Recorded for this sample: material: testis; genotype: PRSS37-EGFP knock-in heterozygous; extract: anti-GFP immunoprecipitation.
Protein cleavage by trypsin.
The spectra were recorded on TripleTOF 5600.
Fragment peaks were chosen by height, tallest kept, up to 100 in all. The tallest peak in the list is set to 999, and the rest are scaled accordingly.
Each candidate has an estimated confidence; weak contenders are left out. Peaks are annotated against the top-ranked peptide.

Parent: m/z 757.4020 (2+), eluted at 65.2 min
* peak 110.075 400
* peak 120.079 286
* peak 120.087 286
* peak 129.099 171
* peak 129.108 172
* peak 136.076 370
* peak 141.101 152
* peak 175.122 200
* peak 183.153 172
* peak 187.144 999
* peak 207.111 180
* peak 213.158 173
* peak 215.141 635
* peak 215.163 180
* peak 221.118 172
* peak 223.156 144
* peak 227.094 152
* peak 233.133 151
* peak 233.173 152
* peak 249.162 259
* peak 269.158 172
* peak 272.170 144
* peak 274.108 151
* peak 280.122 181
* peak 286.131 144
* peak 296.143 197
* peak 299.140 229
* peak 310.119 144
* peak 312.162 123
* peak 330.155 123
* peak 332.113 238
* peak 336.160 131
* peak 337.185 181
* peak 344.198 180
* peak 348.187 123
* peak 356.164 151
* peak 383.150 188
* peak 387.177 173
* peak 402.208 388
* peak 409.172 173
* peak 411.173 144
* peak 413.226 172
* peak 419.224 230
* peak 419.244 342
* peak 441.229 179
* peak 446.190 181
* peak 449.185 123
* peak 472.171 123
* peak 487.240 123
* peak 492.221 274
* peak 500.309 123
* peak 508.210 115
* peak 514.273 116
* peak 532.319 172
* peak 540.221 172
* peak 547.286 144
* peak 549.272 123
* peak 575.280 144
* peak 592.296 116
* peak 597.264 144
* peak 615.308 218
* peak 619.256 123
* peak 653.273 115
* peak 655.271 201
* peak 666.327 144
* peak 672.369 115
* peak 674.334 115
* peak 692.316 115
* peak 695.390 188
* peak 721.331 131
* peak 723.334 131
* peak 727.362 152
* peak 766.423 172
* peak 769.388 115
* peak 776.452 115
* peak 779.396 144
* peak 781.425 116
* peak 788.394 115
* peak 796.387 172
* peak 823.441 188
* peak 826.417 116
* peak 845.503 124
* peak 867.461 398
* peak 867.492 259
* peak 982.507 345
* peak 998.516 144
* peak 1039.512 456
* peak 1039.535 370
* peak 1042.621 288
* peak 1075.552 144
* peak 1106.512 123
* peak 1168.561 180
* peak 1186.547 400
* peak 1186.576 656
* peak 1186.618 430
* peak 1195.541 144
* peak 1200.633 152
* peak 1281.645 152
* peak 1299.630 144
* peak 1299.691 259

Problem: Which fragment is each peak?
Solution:
120.079  imm. F
136.076  imm. Y
175.122  y1
187.144  a2
215.141  b2
274.108  internal GDT
336.160  internal TAY
402.208  y3-NH3
419.244  y3
532.319  b5
695.390  y5
766.423  y6
867.461  y7
982.507  b9
1039.512  y9
1168.561  y10-H2O
1186.576  y10
1281.645  y11-H2O
1299.691  y11

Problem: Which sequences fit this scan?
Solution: {"TLIFGDTAYIPFR": "99%"}

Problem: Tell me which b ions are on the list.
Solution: b2, b5 and b9.